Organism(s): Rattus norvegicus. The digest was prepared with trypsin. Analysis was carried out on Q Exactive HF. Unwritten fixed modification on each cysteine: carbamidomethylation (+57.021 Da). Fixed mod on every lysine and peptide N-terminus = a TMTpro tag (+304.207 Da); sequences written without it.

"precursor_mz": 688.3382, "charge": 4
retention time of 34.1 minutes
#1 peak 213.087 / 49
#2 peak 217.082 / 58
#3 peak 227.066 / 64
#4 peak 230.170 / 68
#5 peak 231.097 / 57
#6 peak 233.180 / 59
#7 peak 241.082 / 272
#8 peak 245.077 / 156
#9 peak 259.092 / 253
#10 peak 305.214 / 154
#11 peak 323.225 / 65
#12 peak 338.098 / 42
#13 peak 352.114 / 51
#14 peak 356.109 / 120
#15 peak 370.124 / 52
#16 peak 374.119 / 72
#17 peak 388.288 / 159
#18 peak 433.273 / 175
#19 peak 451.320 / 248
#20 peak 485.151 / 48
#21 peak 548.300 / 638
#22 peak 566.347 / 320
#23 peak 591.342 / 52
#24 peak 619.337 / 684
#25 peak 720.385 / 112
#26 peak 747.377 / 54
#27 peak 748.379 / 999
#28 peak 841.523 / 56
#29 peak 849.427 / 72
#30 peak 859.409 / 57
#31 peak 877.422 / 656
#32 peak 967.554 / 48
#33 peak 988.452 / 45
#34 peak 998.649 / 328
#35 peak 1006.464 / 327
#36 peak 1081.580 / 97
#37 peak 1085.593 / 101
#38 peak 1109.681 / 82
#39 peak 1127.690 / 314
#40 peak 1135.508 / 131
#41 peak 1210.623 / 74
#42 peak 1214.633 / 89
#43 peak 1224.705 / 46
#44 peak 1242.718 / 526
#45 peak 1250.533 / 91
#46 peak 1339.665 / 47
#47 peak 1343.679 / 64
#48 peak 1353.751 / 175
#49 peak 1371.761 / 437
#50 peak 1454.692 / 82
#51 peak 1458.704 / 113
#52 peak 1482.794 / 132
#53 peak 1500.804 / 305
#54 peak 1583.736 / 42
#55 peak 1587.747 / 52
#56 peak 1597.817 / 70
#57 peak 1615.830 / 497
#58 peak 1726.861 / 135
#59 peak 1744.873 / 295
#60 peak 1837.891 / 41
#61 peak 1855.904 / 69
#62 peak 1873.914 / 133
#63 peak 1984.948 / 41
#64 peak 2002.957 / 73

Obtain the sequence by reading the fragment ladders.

For precursor m/z 688.3382 and charge 4+: neutral mass 2749.324 Da.

y series read C-terminus first; origin at water plus a proton (19.018):
y1 451.320: +432.302 = K(+304.21)
y2 566.347: +115.027 = D
y3 998.649: +432.302 = K(+304.21)
y4 1127.690: +129.041 = E
y5 1242.718: +115.028 = D
y6 1371.761: +129.043 = E
y7 1500.804: +129.043 = E
y8 1615.830: +115.026 = D
y9 1744.873: +129.043 = E
y10 1873.914: +129.041 = E
y11 2002.957: +129.043 = E
Last y ion to whole peptide (MH+): 747.37 = a gap, not read here

Starting from a proton (1.007), the b series reads from the N-terminus:
b1 433.273: +432.266 = Q with the terminal +304.21
b2 548.300: +115.027 = D
b3 619.337: +71.037 = A
b4 748.379: +129.042 = E
b5 877.422: +129.043 = E
b6 1006.464: +129.042 = E
b7 1135.508: +129.044 = E
b8 1250.533: +115.025 = D

Matched to QDAEEEEDEEDEKDK, 2749.324 Da calc.

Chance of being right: 99%
Identified fragments: 217.08 -> internal ED-CO | 227.07 -> internal ED-H2O | 231.10 -> internal EE-CO | 241.08 -> internal EE-H2O | 245.08 -> internal ED | 259.09 -> internal EE | 305.21 -> tag ion | 356.11 -> internal EED-H2O | 374.12 -> internal EED | 433.27 -> b1 | 451.32 -> y1 | 548.30 -> b2 | 566.35 -> y2 | 591.34 -> a3 | 619.34 -> b3 | 720.39 -> a4 | 748.38 -> b4 | 849.43 -> a5 | 859.41 -> b5-H2O | 877.42 -> b5 | 988.45 -> b6-H2O | 998.65 -> y3 | 1006.46 -> b6 | 1109.68 -> y4-H2O | 1127.69 -> y4 | 1135.51 -> b7 | 1224.71 -> y5-H2O | 1242.72 -> y5 | 1250.53 -> b8 | 1353.75 -> y6-H2O | 1371.76 -> y6 | 1482.79 -> y7-H2O | 1500.80 -> y7 | 1597.82 -> y8-H2O | 1615.83 -> y8 | 1726.86 -> y9-H2O | 1744.87 -> y9 | 1855.90 -> y10-H2O | 1873.91 -> y10 | 1984.95 -> y11-H2O | 2002.96 -> y11